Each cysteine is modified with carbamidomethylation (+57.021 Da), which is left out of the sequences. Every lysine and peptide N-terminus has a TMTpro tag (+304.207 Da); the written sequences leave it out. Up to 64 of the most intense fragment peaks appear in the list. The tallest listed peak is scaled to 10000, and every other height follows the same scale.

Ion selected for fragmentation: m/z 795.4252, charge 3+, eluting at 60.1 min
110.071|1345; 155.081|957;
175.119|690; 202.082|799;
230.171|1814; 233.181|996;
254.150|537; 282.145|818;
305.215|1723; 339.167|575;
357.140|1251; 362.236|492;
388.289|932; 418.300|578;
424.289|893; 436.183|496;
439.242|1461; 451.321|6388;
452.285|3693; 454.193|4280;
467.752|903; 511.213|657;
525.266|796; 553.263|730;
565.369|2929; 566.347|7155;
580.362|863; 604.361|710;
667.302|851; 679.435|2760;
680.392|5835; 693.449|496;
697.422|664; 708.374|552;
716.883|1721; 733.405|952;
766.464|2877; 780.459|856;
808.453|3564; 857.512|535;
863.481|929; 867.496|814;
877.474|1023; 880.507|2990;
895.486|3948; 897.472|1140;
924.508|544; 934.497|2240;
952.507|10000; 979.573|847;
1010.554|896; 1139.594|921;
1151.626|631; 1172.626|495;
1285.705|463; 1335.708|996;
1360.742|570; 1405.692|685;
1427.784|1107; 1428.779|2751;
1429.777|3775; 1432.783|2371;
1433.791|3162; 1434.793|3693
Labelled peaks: 451.321 is y1; 566.347 is y2; 679.435 is y3; 766.464 is y4; 880.507 is y5; 979.573 is y6; 1151.626 is y8; 1335.708 is y10; 716.883 is y11²⁺; 452.285 is b1; 565.369 is b2; 680.392 is b3; 808.453 is b4; 895.486 is b5; 952.507 is b6; 1405.692 is b11; 863.481 is y5-NH3; 708.374 is y11-NH3²⁺; 877.474 is b5-H2O; 934.497 is b6-H2O; 424.289 is a1; 780.459 is a4; 867.496 is a5; 924.508 is a6; 155.081 is int(GP); 202.082 is int(NS); 282.145 is int(PPS); 339.167 is int(SGPP); 357.140 is int(PSGD); 454.193 is int(PPSGD); 553.263 is int(PPSGDV); 305.215 is intact tag
Putative IDs:
  FLDQSGPPSGDVNSLDK [0.99]
Chemical formula: C92[13C]14H168N22[15N]4O35
Bond coverage: 14 of 16
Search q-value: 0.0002
Protein match: A-kinase anchor protein 13 (AKAP13, Q12802)
Protein positions: 118-134
Protein's organism: Homo sapiens
Observed mass: 2383.254 Da

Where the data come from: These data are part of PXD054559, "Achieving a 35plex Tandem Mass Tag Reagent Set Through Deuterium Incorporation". The sample originates from Homo sapiens. Conditions of this sample: material: cells. Protease used: trypsin. Fragmented using HCD.